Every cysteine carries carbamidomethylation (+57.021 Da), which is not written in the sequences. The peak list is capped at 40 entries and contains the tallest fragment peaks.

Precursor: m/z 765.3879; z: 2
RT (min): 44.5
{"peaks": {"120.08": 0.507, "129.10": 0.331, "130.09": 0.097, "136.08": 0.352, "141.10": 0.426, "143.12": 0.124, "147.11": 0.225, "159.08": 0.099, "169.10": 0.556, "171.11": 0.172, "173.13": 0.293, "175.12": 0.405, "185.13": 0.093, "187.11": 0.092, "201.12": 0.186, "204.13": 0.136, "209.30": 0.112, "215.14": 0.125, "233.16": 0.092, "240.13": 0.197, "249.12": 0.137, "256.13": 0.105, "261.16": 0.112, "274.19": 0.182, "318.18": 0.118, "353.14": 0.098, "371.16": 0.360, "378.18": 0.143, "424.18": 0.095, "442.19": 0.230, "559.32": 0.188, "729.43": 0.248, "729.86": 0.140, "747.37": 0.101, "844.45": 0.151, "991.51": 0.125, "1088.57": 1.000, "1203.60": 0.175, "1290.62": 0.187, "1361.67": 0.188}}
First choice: ATGPDALAAAACTALR - very low, 35% / VTRM[Oxidation]RFNYQGNK - very low, 20%
Fragment annotation for the leading candidate:
1088.57	y11+
175.12	y1+
442.19	b5+
1203.60	y12+
729.86	y15++

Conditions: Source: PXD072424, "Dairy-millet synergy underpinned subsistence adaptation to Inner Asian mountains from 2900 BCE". Dental calculus (5–10 mg) demineralized in 0.5 M EDTA, lysed in SDS/DTT buffer, FASP with urea washes, iodoacetamide alkylation, overnight trypsin digestion, C18 StageTip cleanup; label-free LC-MS/MS on a Q Exactive HF-X. Sample conditions: organism: Homo sapiens; material: dental calculus; extract: EDTA demineralization, FASP tryptic digest. Enzyme: trypsin.